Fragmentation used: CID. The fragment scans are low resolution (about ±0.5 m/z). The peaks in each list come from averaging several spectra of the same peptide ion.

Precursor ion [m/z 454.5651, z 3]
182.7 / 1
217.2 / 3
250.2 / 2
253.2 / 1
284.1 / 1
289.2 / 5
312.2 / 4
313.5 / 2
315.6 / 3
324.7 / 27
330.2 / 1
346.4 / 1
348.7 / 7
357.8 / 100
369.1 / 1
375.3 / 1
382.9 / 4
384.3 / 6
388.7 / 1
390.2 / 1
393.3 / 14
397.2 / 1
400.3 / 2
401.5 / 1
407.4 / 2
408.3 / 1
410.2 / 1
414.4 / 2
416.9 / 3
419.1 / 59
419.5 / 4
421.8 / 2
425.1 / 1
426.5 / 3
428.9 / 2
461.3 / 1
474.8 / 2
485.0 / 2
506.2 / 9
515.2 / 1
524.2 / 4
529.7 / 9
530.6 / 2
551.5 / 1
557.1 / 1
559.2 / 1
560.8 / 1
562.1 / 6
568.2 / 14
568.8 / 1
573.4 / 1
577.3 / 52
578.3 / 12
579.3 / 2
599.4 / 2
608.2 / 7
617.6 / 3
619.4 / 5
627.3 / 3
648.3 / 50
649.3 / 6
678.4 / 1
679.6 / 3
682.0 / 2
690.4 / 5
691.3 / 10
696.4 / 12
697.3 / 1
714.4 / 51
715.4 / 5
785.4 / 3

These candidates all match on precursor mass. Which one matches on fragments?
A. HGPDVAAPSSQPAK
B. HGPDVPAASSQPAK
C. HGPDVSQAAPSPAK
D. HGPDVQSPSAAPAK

Option: A; peptide: HGPDVAAPSSQPAK.

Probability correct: 99%
Fragment matches:
| m/z | ion |
|---|---|
| 324.7 | b7++ |
| 357.8 | y7++ |
| 393.3 | y8++ |
| 416.9 | b9++ |
| 506.2 | b5 |
| 577.3 | b6 |
| 578.3 | b6 M+1 |
| 648.3 | b7 |
| 649.3 | b7 M+1 |
| 696.4 | y7-H2O |
| 697.3 | y7-H2O M+1 |
| 714.4 | y7 |
| 715.4 | y7 M+1 |
| 785.4 | y8 |